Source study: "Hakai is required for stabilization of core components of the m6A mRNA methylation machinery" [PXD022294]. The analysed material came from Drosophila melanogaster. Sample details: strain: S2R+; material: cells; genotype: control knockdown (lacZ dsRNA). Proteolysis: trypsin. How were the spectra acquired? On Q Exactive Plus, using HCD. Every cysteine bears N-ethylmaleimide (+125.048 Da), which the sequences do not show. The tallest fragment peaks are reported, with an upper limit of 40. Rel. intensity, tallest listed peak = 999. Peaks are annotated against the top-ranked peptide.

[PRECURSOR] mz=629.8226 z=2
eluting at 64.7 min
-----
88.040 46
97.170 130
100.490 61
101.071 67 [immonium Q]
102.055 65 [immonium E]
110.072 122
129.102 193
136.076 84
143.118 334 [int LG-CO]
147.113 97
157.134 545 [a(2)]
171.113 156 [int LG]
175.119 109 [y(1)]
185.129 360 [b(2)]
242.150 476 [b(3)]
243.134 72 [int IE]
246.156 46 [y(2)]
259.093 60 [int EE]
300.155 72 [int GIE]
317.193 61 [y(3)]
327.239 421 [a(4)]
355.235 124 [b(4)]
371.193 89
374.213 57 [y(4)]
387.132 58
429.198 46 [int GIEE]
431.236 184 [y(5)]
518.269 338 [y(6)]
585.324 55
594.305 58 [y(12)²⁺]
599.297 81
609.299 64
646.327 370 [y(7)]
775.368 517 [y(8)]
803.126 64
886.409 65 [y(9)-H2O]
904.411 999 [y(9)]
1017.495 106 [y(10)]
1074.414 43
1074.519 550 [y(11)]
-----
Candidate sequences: {"ALGIEEQSGGAAR": "99%"}
PTMs: none
Elemental formula: C51H87N17O20
Monoisotopic mass: 1257.6313 Da
Mass error: -0.5 ppm
Bond coverage: 12 of 12
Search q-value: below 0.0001
Taxon: Drosophila melanogaster
Order taken from the database: none